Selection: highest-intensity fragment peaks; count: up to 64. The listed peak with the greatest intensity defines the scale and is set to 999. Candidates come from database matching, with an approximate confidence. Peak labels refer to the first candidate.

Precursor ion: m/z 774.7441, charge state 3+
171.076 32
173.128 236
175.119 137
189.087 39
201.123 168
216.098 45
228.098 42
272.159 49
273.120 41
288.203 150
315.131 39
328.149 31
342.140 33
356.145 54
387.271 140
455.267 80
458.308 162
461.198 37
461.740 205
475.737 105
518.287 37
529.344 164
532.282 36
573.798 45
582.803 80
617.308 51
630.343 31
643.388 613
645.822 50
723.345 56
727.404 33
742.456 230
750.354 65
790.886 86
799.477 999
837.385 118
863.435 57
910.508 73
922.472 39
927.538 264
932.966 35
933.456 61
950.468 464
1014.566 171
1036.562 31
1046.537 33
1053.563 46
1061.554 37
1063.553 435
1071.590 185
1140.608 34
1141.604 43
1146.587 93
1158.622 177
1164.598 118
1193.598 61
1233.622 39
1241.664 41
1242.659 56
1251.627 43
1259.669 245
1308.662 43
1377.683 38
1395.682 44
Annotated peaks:
175.119: y1
288.203: y2
387.271: y3
458.308: y4
529.344: y5
643.388: y6
742.456: y7
799.477: y8
927.538: y9
1014.566: y10
1071.590: y11
1158.622: y12
1259.669: y13
630.343: y13 2+
1061.554: y21 2+
201.123: b2
272.159: b3
723.345: b7
837.385: b8
950.468: b9
475.737: b9 2+
1063.553: b10
532.282: b10 2+
1164.598: b11
582.803: b11 2+
1251.627: b12
1308.662: b13
1395.682: b14
790.886: b16 2+
932.966: b19 2+
910.508: y9-NH3
1140.608: y12-H2O
1141.604: y12-NH3
1241.664: y13-H2O
1146.587: b11-H2O
573.798: b11-H2O 2+
1233.622: b12-H2O
645.822: b13-H2O 2+
1377.683: b14-H2O
173.128: a2
922.472: a9
171.076: int. TS-H2O
189.087: int. TS
216.098: int. SQ
273.120: int. GSQ
315.131: int. QEG
933.456: b19 2+ isotope
1242.659: y13-H2O isotope
Rank 1: SLAQEGHNLITSGSQGVNAAVIR [almost certain]
Chemical formula: C97H164N32O34; Monoisotopic mass: 2321.2088 Da; Error: +0.7 ppm; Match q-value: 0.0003; Neutral mass: 2321.210 Da; Order not fixed by the main ion series: S1-L2, Q4-H7

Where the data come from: The digesting enzyme was trypsin. Instrument used: Q Exactive. Fragmentation used: HCD.